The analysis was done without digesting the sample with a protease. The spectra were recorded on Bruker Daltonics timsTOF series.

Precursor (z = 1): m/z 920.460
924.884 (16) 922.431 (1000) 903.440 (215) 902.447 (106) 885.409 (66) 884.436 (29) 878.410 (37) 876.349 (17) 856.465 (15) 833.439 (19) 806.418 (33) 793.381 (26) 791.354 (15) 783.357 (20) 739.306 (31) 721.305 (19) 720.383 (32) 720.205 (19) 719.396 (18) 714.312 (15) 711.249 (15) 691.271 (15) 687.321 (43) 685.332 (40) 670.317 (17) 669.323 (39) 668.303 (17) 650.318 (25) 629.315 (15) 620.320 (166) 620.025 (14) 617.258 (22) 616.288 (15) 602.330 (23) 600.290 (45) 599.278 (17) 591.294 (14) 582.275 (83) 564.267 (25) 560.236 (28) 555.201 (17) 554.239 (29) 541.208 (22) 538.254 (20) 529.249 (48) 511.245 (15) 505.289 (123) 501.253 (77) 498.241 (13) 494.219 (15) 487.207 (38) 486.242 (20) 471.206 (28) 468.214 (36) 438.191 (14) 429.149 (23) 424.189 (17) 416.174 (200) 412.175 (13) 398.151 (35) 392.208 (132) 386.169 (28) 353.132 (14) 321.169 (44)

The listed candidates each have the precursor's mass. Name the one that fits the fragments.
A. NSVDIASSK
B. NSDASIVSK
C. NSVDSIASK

A fits best. b and y ions with a match: 10 for A, 3 for B and 7 for C.

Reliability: 99%
Fragment annotation:
ion	m/z
y3	321.169
y4	392.208
b4-H2O	398.151
b4	416.174
a5	501.253
y5	505.289
b5-H2O	511.245
b5	529.249
b6-H2O	582.275
b6	600.290
y6	620.320
b7-H2O	669.323
b7-NH3	670.317
b7	687.321
y7	719.396
y8	806.418
precursor-H2O	902.447
precursor-NH3	903.440